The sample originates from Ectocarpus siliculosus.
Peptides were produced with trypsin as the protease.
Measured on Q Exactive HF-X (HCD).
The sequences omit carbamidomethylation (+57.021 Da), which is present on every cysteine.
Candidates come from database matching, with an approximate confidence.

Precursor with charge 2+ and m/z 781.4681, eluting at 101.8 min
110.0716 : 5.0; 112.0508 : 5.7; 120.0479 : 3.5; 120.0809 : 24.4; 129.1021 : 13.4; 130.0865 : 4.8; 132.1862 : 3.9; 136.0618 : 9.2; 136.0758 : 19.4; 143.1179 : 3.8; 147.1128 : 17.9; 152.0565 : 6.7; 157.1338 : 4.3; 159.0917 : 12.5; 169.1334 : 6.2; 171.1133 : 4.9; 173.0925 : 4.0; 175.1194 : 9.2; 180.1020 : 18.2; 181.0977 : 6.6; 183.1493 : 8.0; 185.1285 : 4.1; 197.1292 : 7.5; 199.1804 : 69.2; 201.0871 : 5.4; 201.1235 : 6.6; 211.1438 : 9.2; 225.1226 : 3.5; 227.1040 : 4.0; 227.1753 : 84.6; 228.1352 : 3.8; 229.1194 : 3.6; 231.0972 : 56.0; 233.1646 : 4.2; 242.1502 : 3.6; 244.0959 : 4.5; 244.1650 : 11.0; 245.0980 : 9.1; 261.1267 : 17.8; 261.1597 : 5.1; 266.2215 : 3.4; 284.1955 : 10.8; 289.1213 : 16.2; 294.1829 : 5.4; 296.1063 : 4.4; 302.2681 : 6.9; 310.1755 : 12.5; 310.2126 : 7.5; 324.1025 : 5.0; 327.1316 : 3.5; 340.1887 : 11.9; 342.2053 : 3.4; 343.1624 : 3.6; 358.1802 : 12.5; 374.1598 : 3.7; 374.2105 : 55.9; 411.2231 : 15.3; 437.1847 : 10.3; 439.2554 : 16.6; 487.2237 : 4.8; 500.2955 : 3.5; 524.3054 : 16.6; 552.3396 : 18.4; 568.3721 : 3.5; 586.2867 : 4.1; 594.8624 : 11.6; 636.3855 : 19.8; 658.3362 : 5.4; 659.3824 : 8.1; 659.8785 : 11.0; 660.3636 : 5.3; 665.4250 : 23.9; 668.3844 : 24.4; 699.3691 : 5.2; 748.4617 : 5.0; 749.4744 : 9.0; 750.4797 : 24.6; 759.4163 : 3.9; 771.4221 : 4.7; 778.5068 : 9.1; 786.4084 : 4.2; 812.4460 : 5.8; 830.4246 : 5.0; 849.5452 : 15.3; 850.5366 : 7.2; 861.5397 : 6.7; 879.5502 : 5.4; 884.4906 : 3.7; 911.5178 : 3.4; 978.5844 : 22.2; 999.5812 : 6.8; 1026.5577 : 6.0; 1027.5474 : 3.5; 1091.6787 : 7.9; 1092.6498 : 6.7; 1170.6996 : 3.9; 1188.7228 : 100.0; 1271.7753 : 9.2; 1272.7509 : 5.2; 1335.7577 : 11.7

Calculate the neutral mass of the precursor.
1560.922 Da. Working: subtract the proton mass 1.00728 from the m/z, then multiply by 2.

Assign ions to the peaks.
y1 = 147.1128; y2 = 310.1755; y3 = 411.2231; y4 = 524.3054; y6 = 750.4797; y7 = 849.5452; y8 = 978.5844; y9 = 1091.6787; y10 = 1188.7228; y10(2+) = 594.8624; y11 = 1335.7577; y11(2+) = 668.3844; b2 = 227.1753; b3 = 374.2105; y1-H2O = 129.1021; y1-NH3 = 130.0865; y10-H2O = 1170.6996; y11-CH4SO(2+) = 636.3855; y11-H2O(2+) = 659.3824; b3-CH4SO = 310.2126; b7-CH4SO = 748.4617; b8-CH4SO = 861.5397; a2 = 199.1804; int(PL-CO) = 183.1493; int(EV-CO) = 201.1235; int(PL) = 211.1438; int(EV) = 229.1194; int(IM(+15.99)) = 261.1267; int(PLE) = 340.1887; int(IM(+15.99)P) = 358.1802; int(PLEV) = 439.2554; int(M(+15.99)PLE) = 487.2237; int(PLEVL) = 552.3396; int(PLEVLL) = 665.4250; imm Y = 136.0758; y11-H2O(2+) M+1 = 659.8785

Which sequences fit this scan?
IIM(+15.99)PLEVLLLTYK (very strong)

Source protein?
Uncharacterized protein (Esi_0014_0115, D8LEX4), residues 290 to 302.

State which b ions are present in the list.
b2 and b3.

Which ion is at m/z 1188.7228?
The signal at m/z 1188.7228 is annotated y10: the last 10 residues (PLEVLLLTYK), charge 1+.